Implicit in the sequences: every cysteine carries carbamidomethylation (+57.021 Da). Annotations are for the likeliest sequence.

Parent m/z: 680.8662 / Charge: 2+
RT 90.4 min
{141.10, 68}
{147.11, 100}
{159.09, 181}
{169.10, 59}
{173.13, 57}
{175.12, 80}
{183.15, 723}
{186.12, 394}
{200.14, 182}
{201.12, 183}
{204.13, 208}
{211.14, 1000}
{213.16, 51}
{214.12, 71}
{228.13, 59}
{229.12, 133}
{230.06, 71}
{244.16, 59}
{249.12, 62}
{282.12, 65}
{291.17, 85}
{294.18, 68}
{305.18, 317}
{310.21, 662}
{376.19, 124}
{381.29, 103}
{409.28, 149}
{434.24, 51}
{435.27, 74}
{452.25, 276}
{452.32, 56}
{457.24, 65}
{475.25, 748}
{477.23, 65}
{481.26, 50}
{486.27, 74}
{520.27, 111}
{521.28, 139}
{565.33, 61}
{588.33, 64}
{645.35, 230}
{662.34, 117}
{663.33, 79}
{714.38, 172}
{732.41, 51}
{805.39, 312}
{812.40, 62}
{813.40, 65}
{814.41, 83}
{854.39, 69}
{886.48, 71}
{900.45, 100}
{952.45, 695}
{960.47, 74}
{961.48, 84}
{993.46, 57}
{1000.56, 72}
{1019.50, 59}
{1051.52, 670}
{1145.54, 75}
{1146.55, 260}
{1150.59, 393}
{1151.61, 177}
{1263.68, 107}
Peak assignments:
147.11,y1
204.13,y2
291.17,y3
475.25,y5
588.33,y6
645.35,y7
805.39,y8
952.45,y9
1051.52,y10
1150.59,y11
1263.68,y12
211.14,b2
310.21,b3
409.28,b4
886.48,b8
186.12,y2-H2O
457.24,y5-H2O
183.15,a2
381.29,a4
213.16,internal-LV
Peptide call: PLVVFCGLPSSGK
Conf.: 0.99
Theoretical neutral mass: 1359.7221 Da; Intensity explained: 61%; Cleavages seen: 11 of 12; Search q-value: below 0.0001

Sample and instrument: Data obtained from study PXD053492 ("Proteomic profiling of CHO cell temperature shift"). Sample: Cricetulus griseus. Conditions of this sample: strain: CHO-K1 (monoclonal antibody producing); material: cells; medium: SFM-II; treatment: 37 °C (no shift). Digestion was done with trypsin. Which instrument and fragmentation? Orbitrap Eclipse and HCD.